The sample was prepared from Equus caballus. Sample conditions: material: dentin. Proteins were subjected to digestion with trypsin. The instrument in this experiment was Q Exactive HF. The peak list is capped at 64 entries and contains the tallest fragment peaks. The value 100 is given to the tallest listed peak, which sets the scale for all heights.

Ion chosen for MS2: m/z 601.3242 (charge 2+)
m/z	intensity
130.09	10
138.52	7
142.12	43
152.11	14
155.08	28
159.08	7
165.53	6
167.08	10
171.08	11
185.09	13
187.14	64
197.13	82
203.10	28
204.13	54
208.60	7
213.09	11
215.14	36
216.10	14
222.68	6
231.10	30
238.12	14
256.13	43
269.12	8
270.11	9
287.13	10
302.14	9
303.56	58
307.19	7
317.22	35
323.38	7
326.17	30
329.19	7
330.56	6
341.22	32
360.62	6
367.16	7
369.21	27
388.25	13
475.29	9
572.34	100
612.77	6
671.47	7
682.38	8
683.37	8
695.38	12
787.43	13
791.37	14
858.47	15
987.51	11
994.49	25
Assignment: LTEASQPSAIGK
Posterior probability: 99%
Competing matches: none close
Modified residues: none
Formula: C51H88N14O19
Precursor mass error: -1.0 ppm
Intensity explained: 69%
From protein: Dentin sialophosphoprotein (DSPP, F7BYK3)
Species: Equus caballus
Precursor neutral mass: 1200.634 Da
Labelled peaks:
130.09	y1-NH3
159.08	AS internal
167.08	PS-H2O internal
185.09	PS internal
187.14	a2
197.13	b2-H2O
203.10	TE-CO internal
204.13	y2
213.09	TE-H2O internal
215.14	b2
216.10	SQ internal
231.10	TE internal
238.12	PSA-H2O internal
256.13	PSA internal
269.12	ASQ-H2O internal
287.13	ASQ internal
302.14	TEA internal
317.22	y3
326.17	b3-H2O
369.21	PSAI internal
388.25	y4
475.29	y5
572.34	y6
682.38	y7-H2O
683.37	y7-NH3
787.43	y8
858.47	y9
987.51	y10